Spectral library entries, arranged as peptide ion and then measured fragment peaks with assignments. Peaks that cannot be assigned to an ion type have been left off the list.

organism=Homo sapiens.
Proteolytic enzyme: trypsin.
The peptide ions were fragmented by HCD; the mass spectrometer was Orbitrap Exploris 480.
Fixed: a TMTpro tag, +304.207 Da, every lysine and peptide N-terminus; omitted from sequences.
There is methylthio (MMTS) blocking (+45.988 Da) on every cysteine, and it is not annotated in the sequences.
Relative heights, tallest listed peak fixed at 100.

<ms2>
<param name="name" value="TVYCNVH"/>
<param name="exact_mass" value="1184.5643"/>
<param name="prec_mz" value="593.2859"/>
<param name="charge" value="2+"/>
<data>
  <Peak mz="110.0714" intensity="99" ion="immonium H"/>
  <Peak mz="136.0759" intensity="39" ion="immonium Y"/>
  <Peak mz="156.0770" intensity="100" ion="y1"/>
  <Peak mz="255.1453" intensity="7" ion="y2"/>
  <Peak mz="305.2147" intensity="28" ion="intact tag"/>
  <Peak mz="378.2679" intensity="4" ion="a1"/>
  <Peak mz="406.2623" intensity="26" ion="b1"/>
  <Peak mz="477.3362" intensity="4" ion="a2"/>
  <Peak mz="505.3307" intensity="30" ion="b2"/>
  <Peak mz="640.3982" intensity="7" ion="a3"/>
  <Peak mz="668.3948" intensity="27" ion="b3"/>
  <Peak mz="817.3903" intensity="11" ion="b4"/>
  <Peak mz="903.4355" intensity="6" ion="a5"/>
  <Peak mz="931.4354" intensity="9" ion="b5"/>
</data>
</ms2>
Est. probability: 0.98

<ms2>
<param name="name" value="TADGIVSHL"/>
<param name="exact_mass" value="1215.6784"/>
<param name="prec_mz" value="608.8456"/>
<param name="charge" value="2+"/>
<data>
  <Peak mz="110.0715" intensity="100" ion="immonium H"/>
  <Peak mz="197.1035" intensity="8" ion="int SH-CO"/>
  <Peak mz="225.0985" intensity="21" ion="int SH"/>
  <Peak mz="251.1503" intensity="5" ion="y2-H2O"/>
  <Peak mz="269.1611" intensity="25" ion="y2"/>
  <Peak mz="305.2149" intensity="11" ion="intact tag"/>
  <Peak mz="356.1932" intensity="9" ion="y3"/>
  <Peak mz="406.2630" intensity="8" ion="b1"/>
  <Peak mz="477.2995" intensity="5" ion="b2"/>
  <Peak mz="592.3265" intensity="13" ion="b3"/>
  <Peak mz="649.3478" intensity="43" ion="b4"/>
  <Peak mz="734.4377" intensity="17" ion="a5"/>
  <Peak mz="762.4321" intensity="37" ion="b5"/>
  <Peak mz="861.5002" intensity="10" ion="b6"/>
  <Peak mz="930.5244" intensity="7" ion="b7-H2O"/>
  <Peak mz="948.5325" intensity="5" ion="b7"/>
</data>
</ms2>
Est. probability: 0.99